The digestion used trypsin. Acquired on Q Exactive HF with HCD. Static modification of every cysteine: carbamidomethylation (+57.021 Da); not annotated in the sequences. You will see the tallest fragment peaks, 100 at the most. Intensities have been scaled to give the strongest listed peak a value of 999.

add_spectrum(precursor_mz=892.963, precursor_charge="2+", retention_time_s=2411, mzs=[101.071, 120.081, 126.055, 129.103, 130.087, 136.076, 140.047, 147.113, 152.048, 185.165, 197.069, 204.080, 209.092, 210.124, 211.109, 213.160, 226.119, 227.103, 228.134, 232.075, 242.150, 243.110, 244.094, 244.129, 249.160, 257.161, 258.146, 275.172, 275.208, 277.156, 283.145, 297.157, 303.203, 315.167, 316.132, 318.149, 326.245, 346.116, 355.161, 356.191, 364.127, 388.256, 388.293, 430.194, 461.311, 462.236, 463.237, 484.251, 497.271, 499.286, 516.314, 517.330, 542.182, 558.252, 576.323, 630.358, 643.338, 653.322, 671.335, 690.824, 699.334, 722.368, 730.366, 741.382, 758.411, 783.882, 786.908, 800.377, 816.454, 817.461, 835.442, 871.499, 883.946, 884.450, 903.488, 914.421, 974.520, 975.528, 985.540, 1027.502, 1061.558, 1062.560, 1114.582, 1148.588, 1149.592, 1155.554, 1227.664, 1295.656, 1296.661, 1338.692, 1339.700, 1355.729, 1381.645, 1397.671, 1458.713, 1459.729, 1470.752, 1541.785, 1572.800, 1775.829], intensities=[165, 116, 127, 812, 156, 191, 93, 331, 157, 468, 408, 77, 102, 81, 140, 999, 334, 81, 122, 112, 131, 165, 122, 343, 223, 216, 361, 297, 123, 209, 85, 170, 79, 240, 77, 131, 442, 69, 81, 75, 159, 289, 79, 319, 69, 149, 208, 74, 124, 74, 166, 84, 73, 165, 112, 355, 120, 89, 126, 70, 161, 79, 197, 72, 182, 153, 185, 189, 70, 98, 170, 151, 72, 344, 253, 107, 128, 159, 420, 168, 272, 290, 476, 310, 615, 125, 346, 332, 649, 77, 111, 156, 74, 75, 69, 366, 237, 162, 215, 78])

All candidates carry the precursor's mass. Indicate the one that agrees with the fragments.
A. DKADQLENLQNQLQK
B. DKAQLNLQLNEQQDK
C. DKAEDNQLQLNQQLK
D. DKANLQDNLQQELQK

Selected: A, DKADQLENLQNQLQK.

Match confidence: secure
Labelled peaks: [(147.113, "y1 +K"), (275.172, "y2 +Q"), (388.256, "y3 +L"), (516.314, "y4 +Q"), (630.358, "y5 +N"), (758.411, "y6 +Q"), (871.499, "y7 +L"), (985.540, "y8 +N"), (1114.582, "y9 +E"), (1227.664, "y10 +L"), (1355.729, "y11 +Q"), (1470.752, "y12 +D"), (1541.785, "y13 +A"), (835.442, "y14²⁺ +K"), (244.129, "b2 +DK"), (315.167, "b3 +A"), (430.194, "b4 +D"), (558.252, "b5 +Q"), (671.335, "b6 +L"), (800.377, "b7 +E"), (914.421, "b8 +N"), (1027.502, "b9 +L"), (1155.554, "b10 +Q"), (1397.671, "b12 +NQ"), (699.334, "b12²⁺"), (129.103, "y1-H2O"), (130.087, "y1-NH3"), (257.161, "y2-H2O"), (258.146, "y2-NH3"), (499.286, "y4-NH3"), (741.382, "y6-NH3"), (1338.692, "y11-NH3"), (226.119, "b2-H2O"), (227.103, "b2-NH3"), (297.157, "b3-H2O"), (653.322, "b6-H2O"), (690.824, "b12-NH3²⁺"), (643.338, "a6"), (883.946, "parent-H2O²⁺"), (884.450, "parent-NH3²⁺"), (356.191, "internal NLQ"), (484.251, "internal LQNQ"), (101.071, "imm(Q)"), (1339.700, "y11-NH3 M+1")]
Probably mixed in: IVLYFSSASGNQEIKK, 2+, precursor 892.48. Ions: b2 213.160, y2 275.208, b3 326.245, y3 388.293, y7 816.454, y8 903.488, y9 974.520, y10 1061.558, y11 1148.588, y12 1295.656, y13 1458.713